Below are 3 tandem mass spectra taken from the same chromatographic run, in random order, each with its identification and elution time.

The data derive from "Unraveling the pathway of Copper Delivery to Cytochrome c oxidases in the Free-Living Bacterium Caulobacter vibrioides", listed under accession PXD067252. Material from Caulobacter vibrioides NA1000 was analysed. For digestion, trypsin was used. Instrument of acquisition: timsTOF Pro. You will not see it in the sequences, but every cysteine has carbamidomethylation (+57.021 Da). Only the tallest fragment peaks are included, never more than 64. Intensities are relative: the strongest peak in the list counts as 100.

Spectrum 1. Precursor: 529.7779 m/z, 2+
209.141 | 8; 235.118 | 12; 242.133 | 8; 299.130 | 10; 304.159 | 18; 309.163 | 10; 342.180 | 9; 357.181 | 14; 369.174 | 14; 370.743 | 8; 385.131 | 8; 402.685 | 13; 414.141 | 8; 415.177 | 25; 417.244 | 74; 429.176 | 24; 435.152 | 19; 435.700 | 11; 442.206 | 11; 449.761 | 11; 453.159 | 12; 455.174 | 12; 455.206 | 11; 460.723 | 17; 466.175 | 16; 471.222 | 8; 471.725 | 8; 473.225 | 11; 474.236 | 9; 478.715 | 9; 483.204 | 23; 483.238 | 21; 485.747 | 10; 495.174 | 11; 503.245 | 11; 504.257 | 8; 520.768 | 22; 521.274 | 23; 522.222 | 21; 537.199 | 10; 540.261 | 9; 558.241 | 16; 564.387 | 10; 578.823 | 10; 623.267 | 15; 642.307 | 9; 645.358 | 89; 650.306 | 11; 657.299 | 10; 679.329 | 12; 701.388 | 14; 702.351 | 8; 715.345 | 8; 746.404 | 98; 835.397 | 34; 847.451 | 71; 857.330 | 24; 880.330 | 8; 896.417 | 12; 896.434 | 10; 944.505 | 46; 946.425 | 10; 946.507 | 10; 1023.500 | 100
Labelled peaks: y2+ = 304.16 | y3+ = 417.24 | y5+ = 645.36 | y6+ = 746.40 | y7+ = 847.45 | y8+ = 944.51 | b6+ = 642.31 | p-H2O++ = 520.77 | p-H2O++ isotope = 521.27
Best candidate: NPTTDLLER (prob. 99%)
Elution time: 33.6 minutes

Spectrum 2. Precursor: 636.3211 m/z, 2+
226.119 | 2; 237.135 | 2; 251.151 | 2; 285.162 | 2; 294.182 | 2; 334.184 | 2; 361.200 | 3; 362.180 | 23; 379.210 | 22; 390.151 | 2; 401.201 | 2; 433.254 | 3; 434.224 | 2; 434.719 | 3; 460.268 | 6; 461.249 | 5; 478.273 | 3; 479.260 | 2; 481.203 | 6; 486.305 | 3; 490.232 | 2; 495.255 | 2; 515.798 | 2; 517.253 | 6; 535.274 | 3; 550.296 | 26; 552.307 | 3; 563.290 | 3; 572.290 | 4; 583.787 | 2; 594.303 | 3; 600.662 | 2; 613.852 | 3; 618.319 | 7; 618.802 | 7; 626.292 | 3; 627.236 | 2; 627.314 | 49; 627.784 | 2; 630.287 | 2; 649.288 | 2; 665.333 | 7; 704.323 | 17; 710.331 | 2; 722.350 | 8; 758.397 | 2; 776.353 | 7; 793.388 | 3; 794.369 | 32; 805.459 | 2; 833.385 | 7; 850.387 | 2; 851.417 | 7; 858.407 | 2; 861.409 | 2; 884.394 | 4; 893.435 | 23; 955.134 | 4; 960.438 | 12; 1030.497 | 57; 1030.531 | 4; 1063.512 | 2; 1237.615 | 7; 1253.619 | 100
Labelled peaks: y2+ = 294.18 | y4+ = 479.26 | y5+ = 550.30 | y6+ = 665.33 | y7+ = 794.37 | y8+ = 893.44 | y9+ = 1030.50 | y10++ = 572.29 | b3+ = 379.21 | b4+ = 478.27 | b6+ = 722.35 | b7+ = 793.39 | y10-H2O++ = 563.29 | b3-H2O+ = 361.20 | b3-NH3+ = 362.18 | b4-H2O+ = 460.27 | b4-NH3+ = 461.25 | b6-H2O+ = 704.32 | b7-NH3+ = 776.35 | b8-NH3+ = 833.39 | b9-H2O+ = 960.44 | p-H2O++ = 627.31 | internal-HV = 237.14 | internal-LH = 251.15 | internal-HVED = 481.20
Best candidate: QLHVEDAGQFK (prob. 99%)
Elution time: 33.8 minutes

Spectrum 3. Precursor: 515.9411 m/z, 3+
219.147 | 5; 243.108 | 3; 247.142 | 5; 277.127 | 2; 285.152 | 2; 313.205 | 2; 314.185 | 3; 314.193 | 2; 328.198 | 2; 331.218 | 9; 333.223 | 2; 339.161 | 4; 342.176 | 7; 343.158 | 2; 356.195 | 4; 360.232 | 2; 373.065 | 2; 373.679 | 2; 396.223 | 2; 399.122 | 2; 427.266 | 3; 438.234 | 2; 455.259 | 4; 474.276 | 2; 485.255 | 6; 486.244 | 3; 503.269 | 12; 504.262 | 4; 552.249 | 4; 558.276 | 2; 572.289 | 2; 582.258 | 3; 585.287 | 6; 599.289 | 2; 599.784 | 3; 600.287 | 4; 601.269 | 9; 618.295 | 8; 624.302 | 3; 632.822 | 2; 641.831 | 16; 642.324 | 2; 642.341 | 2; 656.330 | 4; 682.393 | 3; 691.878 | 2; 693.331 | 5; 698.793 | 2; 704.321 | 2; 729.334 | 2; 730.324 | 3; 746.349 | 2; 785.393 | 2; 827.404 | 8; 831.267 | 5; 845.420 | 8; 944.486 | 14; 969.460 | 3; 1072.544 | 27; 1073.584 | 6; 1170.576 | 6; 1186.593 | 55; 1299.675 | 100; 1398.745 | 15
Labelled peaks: y2+ = 331.22 | y4+ = 503.27 | y5+ = 618.30 | y6+ = 746.35 | y6++ = 373.68 | y7+ = 845.42 | y8+ = 944.49 | y10+ = 1072.54 | y11+ = 1186.59 | y12+ = 1299.68 | y13+ = 1398.75 | b2+ = 247.14 | b3+ = 360.23 | b4+ = 474.28 | y2-NH3+ = 314.19 | y4-H2O+ = 485.26 | y4-NH3+ = 486.24 | y5-H2O+ = 600.29 | y5-NH3+ = 601.27 | y6-NH3+ = 729.33 | y7-H2O+ = 827.40 | y11-NH3++ = 585.29 | y12-NH3++ = 641.83 | a2+ = 219.15 | internal-NGA = 243.11 | internal-NGAV = 342.18 | internal-VQN[Deamidated] = 343.16 | internal-LNGA = 356.20
Best candidate: FVLNGAVVQN[Deamidated]GDRR (prob. 99%)
Elution time: 30.1 minutes